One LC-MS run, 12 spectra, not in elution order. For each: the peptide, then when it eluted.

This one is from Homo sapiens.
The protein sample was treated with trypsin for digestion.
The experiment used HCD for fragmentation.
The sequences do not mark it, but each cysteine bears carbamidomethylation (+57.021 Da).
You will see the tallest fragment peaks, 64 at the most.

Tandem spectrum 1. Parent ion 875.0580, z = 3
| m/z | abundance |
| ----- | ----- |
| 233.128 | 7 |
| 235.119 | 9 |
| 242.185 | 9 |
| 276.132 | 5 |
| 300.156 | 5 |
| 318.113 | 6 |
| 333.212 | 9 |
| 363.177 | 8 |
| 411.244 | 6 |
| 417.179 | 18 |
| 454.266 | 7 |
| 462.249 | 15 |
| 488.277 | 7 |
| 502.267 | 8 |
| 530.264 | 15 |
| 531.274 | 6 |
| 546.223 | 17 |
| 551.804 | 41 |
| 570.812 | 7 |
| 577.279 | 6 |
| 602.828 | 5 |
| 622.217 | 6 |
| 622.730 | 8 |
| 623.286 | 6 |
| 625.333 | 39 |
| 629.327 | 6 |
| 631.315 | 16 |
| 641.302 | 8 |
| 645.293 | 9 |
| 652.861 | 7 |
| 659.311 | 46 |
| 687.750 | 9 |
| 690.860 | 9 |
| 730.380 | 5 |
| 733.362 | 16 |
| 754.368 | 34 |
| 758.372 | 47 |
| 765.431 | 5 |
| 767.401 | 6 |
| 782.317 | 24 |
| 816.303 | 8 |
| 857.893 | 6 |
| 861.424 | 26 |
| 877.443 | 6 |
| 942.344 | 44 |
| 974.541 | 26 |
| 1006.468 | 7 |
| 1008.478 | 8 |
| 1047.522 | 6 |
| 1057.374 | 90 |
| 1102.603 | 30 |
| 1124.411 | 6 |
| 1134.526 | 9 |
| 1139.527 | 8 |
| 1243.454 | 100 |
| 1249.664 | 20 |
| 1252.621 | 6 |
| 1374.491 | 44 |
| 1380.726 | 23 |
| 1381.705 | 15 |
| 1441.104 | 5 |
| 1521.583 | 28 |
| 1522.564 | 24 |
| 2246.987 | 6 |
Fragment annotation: 235.119: internal PH | 242.185: b2 | 276.132: internal QF | 333.212: y3 | 363.177: internal PHQ | 462.249: y4 | 551.804: b10^2 | 625.333: b11^2 | 687.750: y10^2 | 690.860: b12^2 | 782.317: y6 | 816.303: y12-H2O^2 | 942.344: y7 | 974.541: b9 | 1057.374: y8 | 1102.603: b10 | 1243.454: y9 | 1249.664: b11 | 1374.491: y10 | 1380.726: b12 | 1521.583: y11
Proposed sequence: LKPHQVDGVQFMWDCCCESVK, probability 0.99
Retention time: 110.0 min

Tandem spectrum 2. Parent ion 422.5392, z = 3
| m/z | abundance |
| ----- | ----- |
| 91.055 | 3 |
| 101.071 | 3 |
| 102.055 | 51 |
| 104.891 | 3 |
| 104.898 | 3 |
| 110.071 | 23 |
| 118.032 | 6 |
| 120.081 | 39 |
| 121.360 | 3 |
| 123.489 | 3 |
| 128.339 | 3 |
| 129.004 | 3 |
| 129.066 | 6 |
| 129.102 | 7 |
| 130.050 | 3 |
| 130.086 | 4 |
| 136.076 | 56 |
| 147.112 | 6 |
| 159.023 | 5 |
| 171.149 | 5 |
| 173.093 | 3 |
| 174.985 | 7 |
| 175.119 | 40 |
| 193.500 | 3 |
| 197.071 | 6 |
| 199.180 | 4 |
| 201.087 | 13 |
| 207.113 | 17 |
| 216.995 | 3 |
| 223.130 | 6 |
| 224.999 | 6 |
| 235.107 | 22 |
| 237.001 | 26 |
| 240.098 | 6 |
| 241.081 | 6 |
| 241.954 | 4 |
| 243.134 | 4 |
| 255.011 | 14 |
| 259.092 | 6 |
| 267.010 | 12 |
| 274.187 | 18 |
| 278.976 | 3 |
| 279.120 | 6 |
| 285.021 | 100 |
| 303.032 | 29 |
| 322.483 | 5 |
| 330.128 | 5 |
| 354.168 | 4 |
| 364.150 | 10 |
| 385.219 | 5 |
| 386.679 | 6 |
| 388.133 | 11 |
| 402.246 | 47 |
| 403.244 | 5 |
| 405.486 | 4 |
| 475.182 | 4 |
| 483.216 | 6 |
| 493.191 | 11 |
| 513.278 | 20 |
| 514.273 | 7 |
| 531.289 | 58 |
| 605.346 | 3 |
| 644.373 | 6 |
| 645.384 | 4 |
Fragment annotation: 101.071: Q immonium | 102.055: E immonium | 136.076: Y immonium | 175.119: y1 | 207.113: a2 | 235.107: b2 | 274.187: y2 | 330.128: internal AEE | 364.150: b3 | 385.219: y3-NH3 | 388.133: internal EEE | 402.246: y3 | 475.182: b4-H2O | 493.191: b4 | 513.278: y4-H2O | 531.289: y4 | 644.373: y5
Proposed sequence: YAEEELEQVR, probability 0.99
Retention time: 47.0 min

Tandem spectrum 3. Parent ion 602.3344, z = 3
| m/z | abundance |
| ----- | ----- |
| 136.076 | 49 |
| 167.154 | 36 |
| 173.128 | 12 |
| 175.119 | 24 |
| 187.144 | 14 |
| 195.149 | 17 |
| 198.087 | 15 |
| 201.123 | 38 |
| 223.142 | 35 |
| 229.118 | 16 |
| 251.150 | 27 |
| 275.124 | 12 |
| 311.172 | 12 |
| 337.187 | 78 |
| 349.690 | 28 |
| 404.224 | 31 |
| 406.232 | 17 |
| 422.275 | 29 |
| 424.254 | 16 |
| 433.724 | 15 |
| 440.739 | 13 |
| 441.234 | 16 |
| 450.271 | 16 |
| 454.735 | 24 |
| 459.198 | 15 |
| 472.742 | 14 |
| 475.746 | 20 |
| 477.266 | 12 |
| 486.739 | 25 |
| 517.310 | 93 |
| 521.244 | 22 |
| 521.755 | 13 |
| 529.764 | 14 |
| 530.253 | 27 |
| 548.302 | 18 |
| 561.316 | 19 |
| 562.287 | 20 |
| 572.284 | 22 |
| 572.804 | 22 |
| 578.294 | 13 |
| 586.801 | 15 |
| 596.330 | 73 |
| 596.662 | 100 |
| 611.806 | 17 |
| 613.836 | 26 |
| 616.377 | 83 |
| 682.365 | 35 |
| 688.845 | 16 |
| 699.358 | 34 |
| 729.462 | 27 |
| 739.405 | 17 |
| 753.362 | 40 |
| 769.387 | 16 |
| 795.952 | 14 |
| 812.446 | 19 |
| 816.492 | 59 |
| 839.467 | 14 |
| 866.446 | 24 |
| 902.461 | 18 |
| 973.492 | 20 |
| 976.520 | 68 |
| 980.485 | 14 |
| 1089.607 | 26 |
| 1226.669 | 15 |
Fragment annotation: 173.128: internal SL-CO | 175.119: y1 | 198.087: b2-H2O | 201.123: internal SL | 251.150: internal LH | 275.124: internal HH | 311.172: b3-H2O | 349.690: b6-H2O^2 | 404.224: y3 | 406.232: b7-H2O^2 | 424.254: b4-H2O | 486.739: b8-NH3^2 | 517.310: y4 | 529.764: b9-H2O^2 | 530.253: b9-NH3^2 | 561.316: b5-H2O | 586.801: b10-NH3^2 | 596.330: p-H2O^3 | 596.662: p-NH3^3 | 613.836: y10^2 | 616.377: y5 | 682.365: y11^2 | 699.358: b6-NH3 | 729.462: y6 | 812.446: b7-NH3 | 816.492: y7 | 976.520: y8 | 1089.607: y9 | 1226.669: y10
Proposed sequence: QSLLHHLCSLVLQTR, probability 0.99
Retention time: 147.9 min

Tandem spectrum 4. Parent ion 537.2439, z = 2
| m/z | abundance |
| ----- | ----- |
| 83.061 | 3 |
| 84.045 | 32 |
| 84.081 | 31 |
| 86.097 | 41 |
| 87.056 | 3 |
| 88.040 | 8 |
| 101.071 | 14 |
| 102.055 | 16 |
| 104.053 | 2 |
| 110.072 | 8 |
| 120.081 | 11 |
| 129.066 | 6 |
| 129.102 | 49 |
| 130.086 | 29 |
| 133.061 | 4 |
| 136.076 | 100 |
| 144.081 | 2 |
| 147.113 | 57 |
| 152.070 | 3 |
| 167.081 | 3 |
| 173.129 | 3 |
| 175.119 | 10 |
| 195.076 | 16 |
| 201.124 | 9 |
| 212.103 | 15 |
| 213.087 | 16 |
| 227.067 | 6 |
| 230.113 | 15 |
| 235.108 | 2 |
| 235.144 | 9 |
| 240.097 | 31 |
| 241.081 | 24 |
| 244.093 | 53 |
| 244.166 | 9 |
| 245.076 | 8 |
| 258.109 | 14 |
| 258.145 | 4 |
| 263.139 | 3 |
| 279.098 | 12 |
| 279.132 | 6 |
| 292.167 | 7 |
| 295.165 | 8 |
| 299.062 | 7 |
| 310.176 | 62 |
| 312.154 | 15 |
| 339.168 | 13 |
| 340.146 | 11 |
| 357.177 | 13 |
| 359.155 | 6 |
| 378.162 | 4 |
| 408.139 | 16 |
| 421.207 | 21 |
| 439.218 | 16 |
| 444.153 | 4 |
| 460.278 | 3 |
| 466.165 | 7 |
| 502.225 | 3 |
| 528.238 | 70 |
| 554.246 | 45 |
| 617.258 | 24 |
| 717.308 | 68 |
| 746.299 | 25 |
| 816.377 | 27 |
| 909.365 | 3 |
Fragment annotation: 84.045: E-H2O immonium | 84.081: K-NH3 immonium | 88.040: D immonium | 101.071: a1 | 102.055: E immonium | 129.102: y1-H2O | 130.086: y1-NH3 | 136.076: Y immonium | 147.113: y1 | 227.067: internal DE-H2O | 230.113: a2 | 235.144: internal VY-CO | 240.097: b2-H2O | 241.081: b2-NH3 | 245.076: internal DE | 258.109: b2 | 263.139: internal VY | 279.098: internal YD | 292.167: y2-H2O | 310.176: y2 | 339.168: b3-H2O | 340.146: b3-NH3 | 357.177: b3 | 359.155: y5^2 | 408.139: internal YDE | 421.207: y3-H2O | 439.218: y3 | 502.225: b4-H2O | 528.238: p-H2O^2 | 554.246: y4 | 617.258: b5-H2O | 717.308: y5 | 746.299: b6-H2O | 816.377: y6 | 909.365: b7-H2O
Proposed sequence: QEVYDEYK, probability 0.99
Retention time: 26.6 min

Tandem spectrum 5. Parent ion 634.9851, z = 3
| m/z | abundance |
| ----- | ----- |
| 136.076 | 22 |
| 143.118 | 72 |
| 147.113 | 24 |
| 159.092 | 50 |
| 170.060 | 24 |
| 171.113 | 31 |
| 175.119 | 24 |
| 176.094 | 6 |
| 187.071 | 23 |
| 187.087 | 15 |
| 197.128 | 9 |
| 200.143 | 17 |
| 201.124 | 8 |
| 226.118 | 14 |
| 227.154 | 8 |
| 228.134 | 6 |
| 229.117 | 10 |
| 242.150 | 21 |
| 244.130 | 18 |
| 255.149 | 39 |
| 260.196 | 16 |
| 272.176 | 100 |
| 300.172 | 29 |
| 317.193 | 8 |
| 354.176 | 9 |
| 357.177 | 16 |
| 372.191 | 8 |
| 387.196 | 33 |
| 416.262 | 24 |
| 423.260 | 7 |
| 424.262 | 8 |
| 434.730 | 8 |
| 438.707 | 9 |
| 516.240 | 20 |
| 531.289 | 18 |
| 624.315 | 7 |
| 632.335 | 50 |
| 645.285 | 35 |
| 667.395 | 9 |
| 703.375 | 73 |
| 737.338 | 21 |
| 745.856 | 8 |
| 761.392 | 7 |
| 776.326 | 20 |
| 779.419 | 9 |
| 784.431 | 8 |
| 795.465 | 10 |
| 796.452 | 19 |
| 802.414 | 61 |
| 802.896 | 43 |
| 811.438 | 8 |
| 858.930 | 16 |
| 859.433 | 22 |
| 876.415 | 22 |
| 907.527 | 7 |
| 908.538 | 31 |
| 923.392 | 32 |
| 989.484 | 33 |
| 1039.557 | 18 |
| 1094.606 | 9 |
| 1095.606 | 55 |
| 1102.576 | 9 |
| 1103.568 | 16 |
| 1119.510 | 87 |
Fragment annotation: 159.092: W immonium | 175.119: y1 | 272.176: a2 | 300.172: b2 | 357.177: internal LQD | 387.196: y3 | 516.240: y4 | 624.315: y10^2 | 645.285: y5 | 737.338: y12-NH3^2 | 745.856: y12^2 | 776.326: y6 | 784.431: b6 | 858.930: y14^2 | 859.433: y14^2 isotope | 923.392: y7 | 1119.510: y9
Proposed sequence: WILQDKPVFMEEPDR, probability 0.99
Retention time: 149.7 min

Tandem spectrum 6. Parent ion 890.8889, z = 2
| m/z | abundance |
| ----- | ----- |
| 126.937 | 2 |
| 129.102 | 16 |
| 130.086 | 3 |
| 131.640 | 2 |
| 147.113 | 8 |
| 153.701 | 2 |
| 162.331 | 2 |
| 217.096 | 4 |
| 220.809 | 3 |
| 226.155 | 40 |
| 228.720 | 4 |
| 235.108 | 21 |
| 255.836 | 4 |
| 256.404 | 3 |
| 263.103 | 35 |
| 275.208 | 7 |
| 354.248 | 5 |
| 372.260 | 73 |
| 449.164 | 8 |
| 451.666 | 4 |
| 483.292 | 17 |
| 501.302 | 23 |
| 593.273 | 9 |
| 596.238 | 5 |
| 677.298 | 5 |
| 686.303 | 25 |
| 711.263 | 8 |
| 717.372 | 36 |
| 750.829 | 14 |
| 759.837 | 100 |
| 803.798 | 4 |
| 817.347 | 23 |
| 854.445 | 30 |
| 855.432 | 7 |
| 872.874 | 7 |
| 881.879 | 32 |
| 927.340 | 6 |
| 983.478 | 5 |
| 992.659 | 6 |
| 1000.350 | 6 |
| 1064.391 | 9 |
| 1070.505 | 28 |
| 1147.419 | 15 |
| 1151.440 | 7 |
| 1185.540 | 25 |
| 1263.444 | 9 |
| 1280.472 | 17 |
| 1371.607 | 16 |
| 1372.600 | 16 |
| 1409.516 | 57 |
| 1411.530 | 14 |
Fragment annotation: 129.102: y1-H2O | 130.086: y1-NH3 | 147.113: y1 | 226.155: internal PK | 235.108: a2 | 263.103: b2 | 275.208: y2 | 354.248: y3-H2O | 372.260: y3 | 449.164: internal DFGE | 483.292: y4-H2O | 501.302: y4 | 593.273: y10^2 | 596.238: b5 | 677.298: y12-H2O^2 | 686.303: y12^2 | 711.263: b6 | 717.372: y6 | 750.829: y13-H2O^2 | 759.837: y13^2 | 817.347: y14^2 | 854.445: y7 | 881.879: p-H2O^2 | 927.340: b8 | 983.478: y8 | 1064.391: b9 | 1070.505: y9 | 1151.440: b10 | 1185.540: y10 | 1280.472: b11 | 1371.607: y12 | 1372.600: y12 isotope | 1409.516: b12
Proposed sequence: FDFGEDSEHSEEPKK, probability 0.99
Retention time: 30.0 min

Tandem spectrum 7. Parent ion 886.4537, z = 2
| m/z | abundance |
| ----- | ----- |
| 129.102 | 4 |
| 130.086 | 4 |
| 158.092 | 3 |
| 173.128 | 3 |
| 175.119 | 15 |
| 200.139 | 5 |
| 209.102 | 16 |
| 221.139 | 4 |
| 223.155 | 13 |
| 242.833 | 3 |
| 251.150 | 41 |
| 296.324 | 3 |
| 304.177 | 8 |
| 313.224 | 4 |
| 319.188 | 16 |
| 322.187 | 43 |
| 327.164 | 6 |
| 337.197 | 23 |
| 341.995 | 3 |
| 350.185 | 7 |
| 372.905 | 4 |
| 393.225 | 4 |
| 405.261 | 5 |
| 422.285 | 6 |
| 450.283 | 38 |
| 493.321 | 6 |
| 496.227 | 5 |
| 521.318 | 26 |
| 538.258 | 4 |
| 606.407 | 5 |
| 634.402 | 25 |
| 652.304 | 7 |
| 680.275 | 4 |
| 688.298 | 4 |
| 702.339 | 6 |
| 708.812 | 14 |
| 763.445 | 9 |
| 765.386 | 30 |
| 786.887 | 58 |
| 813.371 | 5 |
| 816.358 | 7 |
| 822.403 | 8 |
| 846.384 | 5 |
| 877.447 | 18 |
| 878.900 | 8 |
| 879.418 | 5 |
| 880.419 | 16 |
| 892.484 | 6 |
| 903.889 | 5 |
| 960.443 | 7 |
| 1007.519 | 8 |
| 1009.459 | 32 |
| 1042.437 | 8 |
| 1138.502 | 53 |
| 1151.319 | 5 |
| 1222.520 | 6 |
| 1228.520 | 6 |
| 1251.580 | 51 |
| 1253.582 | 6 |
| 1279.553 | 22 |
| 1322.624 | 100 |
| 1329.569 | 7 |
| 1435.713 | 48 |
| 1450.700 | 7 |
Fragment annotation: 158.092: y1-NH3 | 175.119: y1 | 200.139: b2 | 209.102: internal AH | 223.155: internal HL-CO | 251.150: internal HL | 304.177: y2-H2O | 319.188: b3-H2O | 322.187: y2 | 337.197: b3 | 393.225: internal AHLA | 422.285: a4 | 450.283: b4 | 493.321: a5 | 496.227: y8-H2O^2 | 521.318: b5 | 538.258: y4 | 606.407: a6 | 634.402: b6 | 652.304: y5 | 763.445: b7 | 765.386: y6 | 786.887: y13^2 | 822.403: y14^2 | 877.447: p-H2O^2 | 880.419: y7 | 892.484: b8 | 1007.519: b9 | 1009.459: y8 | 1138.502: y9 | 1251.580: y10 | 1322.624: y11 | 1435.713: y12 | 1450.700: b13
Proposed sequence: KAHLALEEDLNSEFR, probability 0.99
Retention time: 89.3 min

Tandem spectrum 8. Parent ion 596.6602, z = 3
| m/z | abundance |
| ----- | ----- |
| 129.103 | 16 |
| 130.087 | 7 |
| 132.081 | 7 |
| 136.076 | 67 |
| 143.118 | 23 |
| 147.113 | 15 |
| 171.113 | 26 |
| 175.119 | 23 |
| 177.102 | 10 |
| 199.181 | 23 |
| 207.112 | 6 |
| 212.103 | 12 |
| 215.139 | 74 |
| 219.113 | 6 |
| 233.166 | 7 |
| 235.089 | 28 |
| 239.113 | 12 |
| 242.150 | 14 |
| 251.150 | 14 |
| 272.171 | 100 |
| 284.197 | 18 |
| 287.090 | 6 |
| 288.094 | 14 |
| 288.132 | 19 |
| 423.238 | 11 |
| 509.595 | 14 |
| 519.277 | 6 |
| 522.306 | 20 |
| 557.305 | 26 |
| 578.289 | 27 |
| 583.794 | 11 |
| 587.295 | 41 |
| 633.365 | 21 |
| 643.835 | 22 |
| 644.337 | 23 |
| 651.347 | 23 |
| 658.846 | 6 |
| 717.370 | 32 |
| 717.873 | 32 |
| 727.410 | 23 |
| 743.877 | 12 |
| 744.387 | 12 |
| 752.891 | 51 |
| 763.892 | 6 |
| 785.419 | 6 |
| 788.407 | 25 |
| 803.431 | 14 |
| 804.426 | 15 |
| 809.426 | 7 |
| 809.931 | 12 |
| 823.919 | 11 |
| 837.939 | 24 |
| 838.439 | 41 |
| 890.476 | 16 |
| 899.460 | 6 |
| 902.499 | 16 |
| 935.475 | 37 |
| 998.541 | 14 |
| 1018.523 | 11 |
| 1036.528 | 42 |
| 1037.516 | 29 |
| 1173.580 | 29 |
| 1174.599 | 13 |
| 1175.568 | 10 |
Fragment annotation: 143.118: a2 | 171.113: b2 | 175.119: y1 | 242.150: internal GLA | 284.197: b3 | 423.238: y3 | 522.306: y4 | 578.289: y9-H2O^2 | 587.295: y9^2 | 643.835: y10^2 | 644.337: y10^2 isotope | 651.347: y5 | 717.370: y11^2 | 717.873: y11^2 isotope | 743.877: y12-H2O^2 | 752.891: y12^2 | 788.407: y6 | 809.426: y13^2 | 809.931: y13^2 isotope | 837.939: y14^2 | 838.439: y14^2 isotope | 935.475: y7 | 1036.528: y8 | 1173.580: y9
Proposed sequence: LGLAFLHTFHEVTFR, probability 0.99
Retention time: 178.2 min

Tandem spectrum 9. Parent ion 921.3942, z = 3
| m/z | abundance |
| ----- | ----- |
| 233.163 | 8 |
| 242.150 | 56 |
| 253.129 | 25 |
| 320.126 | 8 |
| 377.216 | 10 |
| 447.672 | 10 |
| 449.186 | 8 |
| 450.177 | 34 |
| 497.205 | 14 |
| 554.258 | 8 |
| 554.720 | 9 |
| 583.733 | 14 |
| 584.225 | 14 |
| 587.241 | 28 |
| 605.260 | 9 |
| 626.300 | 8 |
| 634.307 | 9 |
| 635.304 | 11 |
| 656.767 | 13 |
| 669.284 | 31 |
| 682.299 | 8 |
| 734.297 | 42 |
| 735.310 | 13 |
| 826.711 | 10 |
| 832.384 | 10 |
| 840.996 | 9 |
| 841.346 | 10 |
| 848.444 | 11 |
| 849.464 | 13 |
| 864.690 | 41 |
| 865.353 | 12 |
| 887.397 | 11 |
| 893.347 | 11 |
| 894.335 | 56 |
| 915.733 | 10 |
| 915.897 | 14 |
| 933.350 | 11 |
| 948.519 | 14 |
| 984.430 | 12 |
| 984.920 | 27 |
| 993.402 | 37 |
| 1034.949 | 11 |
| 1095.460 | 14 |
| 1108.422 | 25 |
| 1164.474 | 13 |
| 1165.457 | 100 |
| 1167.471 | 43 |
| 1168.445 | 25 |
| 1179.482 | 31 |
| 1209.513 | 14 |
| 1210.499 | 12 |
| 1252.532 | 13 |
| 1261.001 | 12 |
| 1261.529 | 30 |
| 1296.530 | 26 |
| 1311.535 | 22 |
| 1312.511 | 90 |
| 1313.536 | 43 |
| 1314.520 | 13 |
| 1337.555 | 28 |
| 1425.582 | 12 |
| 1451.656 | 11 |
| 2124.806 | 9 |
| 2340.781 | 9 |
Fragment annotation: 242.150: b3 | 320.126: internal FGD | 447.672: y6^2 | 450.177: y3 | 497.205: y7^2 | 554.720: y8^2 | 587.241: y4 | 605.260: b10^2 | 656.767: y10^2 | 669.284: b11^2 | 734.297: y5 | 864.690: y20^3 | 894.335: y6 | 915.897: y14^2 | 984.430: y15^2 | 993.402: y7 | 1034.949: y16^2 | 1095.460: b9 | 1108.422: y8 | 1165.457: y9 | 1179.482: y18^2 | 1209.513: b10 | 1261.001: y19^2 | 1296.530: y20^2 | 1312.511: y10 | 1337.555: b11 | 1425.582: y11
Proposed sequence: GLAYCETHYNQLFGDVCFHCN(+0.98)R, probability 0.99
Retention time: 143.1 min

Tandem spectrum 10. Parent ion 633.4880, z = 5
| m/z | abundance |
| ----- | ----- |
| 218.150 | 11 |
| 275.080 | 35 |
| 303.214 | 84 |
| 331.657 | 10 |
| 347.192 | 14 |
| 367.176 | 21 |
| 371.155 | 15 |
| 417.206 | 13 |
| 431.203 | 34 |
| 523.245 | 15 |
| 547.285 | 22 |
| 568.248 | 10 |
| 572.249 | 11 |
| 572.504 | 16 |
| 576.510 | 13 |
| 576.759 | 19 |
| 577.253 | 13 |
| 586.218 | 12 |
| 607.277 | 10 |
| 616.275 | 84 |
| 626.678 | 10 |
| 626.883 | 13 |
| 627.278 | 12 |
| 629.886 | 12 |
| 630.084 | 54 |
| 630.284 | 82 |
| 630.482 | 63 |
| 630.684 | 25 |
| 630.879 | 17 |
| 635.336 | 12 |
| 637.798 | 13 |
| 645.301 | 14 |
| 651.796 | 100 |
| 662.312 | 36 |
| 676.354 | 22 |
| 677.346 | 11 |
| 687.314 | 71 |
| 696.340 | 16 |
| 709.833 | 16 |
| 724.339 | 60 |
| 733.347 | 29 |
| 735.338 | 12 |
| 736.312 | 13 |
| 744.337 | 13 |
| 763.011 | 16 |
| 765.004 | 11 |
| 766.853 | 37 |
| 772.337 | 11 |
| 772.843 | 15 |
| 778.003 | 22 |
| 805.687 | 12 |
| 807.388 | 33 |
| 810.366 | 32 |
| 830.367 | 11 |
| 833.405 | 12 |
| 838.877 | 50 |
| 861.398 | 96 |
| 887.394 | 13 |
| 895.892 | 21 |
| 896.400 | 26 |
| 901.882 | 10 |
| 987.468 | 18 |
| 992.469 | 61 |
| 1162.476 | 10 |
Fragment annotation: 303.214: y2 | 331.657: y5^2 | 367.176: y6^2 | 371.155: internal PSAD | 431.203: b7^2 | 523.245: b9^2 | 547.285: y4 | 607.277: b11-H2O^2 | 616.275: b11^2 | 629.886: p-H2O^5 | 630.084: p-NH3^5 | 630.284: p-NH3^5 isotope | 630.482: p-NH3^5 2nd isotope | 630.684: p-NH3^5 3rd isotope | 645.301: y11^2 | 651.796: b12^2 | 662.312: y5 | 687.314: b13^2 | 709.833: y12^2 | 724.339: b6 | 733.347: y6 | 735.338: b14-H2O^2 | 744.337: b14^2 | 766.853: y13^2 | 772.843: b15^2 | 778.003: b22^3 | 810.366: y14^2 | 830.367: y15-NH3^2 | 833.405: a7 | 838.877: y15^2 | 861.398: b7 | 887.394: y16-NH3^2 | 895.892: y16^2 | 896.400: y16^2 isotope
Proposed sequence: RDFYAAHPSADAANGSNEDRGEVADEDKR, probability 0.99
Retention time: 24.4 min

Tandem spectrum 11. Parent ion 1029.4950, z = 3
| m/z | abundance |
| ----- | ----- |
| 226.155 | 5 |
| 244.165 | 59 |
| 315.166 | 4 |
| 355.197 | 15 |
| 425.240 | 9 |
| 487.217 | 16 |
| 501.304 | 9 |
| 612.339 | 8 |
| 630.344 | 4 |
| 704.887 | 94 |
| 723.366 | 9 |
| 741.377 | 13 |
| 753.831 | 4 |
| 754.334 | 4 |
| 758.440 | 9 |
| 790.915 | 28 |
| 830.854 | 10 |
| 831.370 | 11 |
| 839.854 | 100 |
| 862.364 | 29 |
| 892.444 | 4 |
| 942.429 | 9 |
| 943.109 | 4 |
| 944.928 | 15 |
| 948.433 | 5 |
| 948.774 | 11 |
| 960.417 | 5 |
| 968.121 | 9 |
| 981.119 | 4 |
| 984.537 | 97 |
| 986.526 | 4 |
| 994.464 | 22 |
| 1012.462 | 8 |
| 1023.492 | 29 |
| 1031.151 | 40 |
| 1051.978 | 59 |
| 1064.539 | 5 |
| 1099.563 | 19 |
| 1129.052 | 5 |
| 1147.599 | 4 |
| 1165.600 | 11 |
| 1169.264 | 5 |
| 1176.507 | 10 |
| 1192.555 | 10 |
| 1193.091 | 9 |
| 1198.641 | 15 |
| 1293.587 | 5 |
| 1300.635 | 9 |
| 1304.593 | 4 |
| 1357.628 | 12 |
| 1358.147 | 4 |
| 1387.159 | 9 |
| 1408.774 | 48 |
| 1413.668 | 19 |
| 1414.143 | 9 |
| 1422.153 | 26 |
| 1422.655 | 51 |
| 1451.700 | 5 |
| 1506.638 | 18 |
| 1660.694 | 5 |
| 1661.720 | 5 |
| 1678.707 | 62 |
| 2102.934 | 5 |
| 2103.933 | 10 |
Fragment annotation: 226.155: y2-H2O | 244.165: y2 | 315.166: b3 | 355.197: y3-H2O | 425.240: internal DPIV | 487.217: b5 | 501.304: y4 | 612.339: y5-H2O | 630.344: y5 | 704.887: y12^2 | 741.377: internal PEKEKE | 753.831: b14^2 | 754.334: b14^2 isotope | 758.440: y6 | 790.915: y14^2 | 830.854: b16-H2O^2 | 839.854: b16^2 | 942.429: b9-H2O | 944.928: b18^2 | 960.417: b9 | 984.537: y8 | 994.464: b19^2 | 1023.492: p-H2O^3 | 1051.978: b20^2 | 1099.563: y9 | 1176.507: b11 | 1198.641: y10 | 1293.587: b24^2 | 1300.635: y23^2 | 1304.593: b12 | 1357.628: b25^2 | 1358.147: y24^2 | 1408.774: y12 | 1422.153: b26^2 | 1422.655: b26^2 isotope | 1506.638: b14 | 1660.694: b16-H2O | 1678.707: b16 | 2102.934: b20 | 2103.933: b20 isotope
Proposed sequence: GKEGDSEKESEKSDGDPIVDPEKEKEPK, probability 0.99
Retention time: 19.1 min

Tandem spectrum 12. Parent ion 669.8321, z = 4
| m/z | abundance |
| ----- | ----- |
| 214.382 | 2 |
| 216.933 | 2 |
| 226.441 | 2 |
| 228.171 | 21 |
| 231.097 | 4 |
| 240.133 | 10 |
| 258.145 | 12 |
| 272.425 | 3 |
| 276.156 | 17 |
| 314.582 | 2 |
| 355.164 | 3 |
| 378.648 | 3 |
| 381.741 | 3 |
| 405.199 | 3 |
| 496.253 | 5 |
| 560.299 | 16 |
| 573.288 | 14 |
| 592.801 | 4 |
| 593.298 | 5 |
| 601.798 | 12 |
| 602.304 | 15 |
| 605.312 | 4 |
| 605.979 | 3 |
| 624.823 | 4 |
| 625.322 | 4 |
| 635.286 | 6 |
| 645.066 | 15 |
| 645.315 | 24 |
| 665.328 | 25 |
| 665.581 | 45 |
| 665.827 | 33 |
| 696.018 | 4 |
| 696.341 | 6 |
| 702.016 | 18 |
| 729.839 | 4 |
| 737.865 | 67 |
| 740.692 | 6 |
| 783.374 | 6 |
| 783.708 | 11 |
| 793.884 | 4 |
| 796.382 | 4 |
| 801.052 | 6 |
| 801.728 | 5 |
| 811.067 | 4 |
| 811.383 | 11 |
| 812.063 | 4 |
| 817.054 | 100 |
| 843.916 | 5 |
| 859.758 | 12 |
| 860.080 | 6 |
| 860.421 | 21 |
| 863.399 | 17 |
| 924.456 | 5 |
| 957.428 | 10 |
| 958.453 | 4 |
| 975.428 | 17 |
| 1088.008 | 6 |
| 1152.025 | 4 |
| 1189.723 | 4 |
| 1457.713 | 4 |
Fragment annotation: 228.171: b2 | 231.097: internal TE | 258.145: y2-H2O | 276.156: y2 | 405.199: y3 | 496.253: y8^2 | 560.299: y9^2 | 573.288: b5 | 601.798: b10^2 | 602.304: b10^2 isotope | 605.312: b15^3 | 624.823: y10^2 | 625.322: y10^2 isotope | 635.286: y5 | 645.066: y21^4 | 645.315: y21^4 isotope | 665.328: p-H2O^4 | 665.581: p-NH3^4 | 665.827: p-NH3^4 isotope | 702.016: y17^3 | 737.865: y12^2 | 783.374: y19^3 | 783.708: y19^3 isotope | 801.052: b20^3 | 817.054: y20^3 | 859.758: y21^3 | 863.399: y7 | 1457.713: y12-NH3
Proposed sequence: VKTEDEKEKDPEEKKEVTEEEK, probability 0.99
Retention time: 11.6 min